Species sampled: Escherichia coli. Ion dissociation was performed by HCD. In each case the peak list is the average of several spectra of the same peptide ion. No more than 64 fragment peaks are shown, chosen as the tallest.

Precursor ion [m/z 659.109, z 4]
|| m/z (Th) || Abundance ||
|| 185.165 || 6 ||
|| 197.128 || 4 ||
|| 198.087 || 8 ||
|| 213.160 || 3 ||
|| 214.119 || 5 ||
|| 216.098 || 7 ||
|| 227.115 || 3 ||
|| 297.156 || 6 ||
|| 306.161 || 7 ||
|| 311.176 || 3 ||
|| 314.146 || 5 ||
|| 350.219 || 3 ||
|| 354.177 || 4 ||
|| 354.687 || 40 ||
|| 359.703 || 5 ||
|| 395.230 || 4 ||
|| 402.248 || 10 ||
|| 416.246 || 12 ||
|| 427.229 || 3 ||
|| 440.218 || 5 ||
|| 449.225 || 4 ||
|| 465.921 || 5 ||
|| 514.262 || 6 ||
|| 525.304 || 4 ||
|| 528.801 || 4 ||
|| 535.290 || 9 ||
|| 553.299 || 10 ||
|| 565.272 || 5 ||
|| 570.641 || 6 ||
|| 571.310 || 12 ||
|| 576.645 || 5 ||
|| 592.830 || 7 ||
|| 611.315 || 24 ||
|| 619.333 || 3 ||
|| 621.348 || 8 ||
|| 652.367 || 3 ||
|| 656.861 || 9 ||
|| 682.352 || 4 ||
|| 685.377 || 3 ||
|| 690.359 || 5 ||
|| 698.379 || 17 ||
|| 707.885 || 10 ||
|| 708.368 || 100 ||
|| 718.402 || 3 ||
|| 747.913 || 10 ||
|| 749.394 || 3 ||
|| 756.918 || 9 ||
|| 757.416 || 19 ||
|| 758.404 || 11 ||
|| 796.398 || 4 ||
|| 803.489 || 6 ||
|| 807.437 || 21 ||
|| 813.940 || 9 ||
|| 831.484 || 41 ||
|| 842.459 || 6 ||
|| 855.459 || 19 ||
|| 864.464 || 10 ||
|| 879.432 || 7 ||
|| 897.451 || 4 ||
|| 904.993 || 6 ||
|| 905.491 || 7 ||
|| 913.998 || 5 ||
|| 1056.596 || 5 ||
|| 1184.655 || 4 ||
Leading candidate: LVHRDPLPGAQQTVNTVVPPSLSAH - near certain
Molecular formula: C116H189N35O35
Calculated mass: 2632.4085 Da
Protein's organism: Escherichia coli
Residues the ladder does not order: L1-V2, R4-D5, P8-A10, T13-V14, A24-H25
Fragment matches: a2 = 185.165, int(VP) = 197.128, int(NT-H2O) = 198.087, b2 = 213.160, y4^2 = 214.119, int(NT) = 216.098, y2 = 227.115, y6-H2O^2 = 297.156, y6^2 = 306.161, b5^2 = 311.176, y3 = 314.146, b3 = 350.219, int(PGAQ) = 354.177, y7^2 = 354.687, b6^2 = 359.703, int(PPSL) = 395.230, b7^2 = 416.246, y4 = 427.229, y5 = 514.262, b10^2 = 528.801, int(PPSLSA) = 553.299, b16^3 = 576.645, b11^2 = 592.830, y6 = 611.315, b5 = 621.348, b12^2 = 656.861, y7-H2O = 690.359, b13-H2O^2 = 698.379, y7 = 708.368, b6 = 718.402, b14-H2O^2 = 747.913, b14^2 = 756.918, a7 = 803.489, y8 = 807.437, b15^2 = 813.940, b7 = 831.484, b16-H2O^2 = 855.459, b16^2 = 864.464, b17-H2O^2 = 904.993, b17-NH3^2 = 905.491, b17^2 = 913.998, b10 = 1056.596, b11 = 1184.655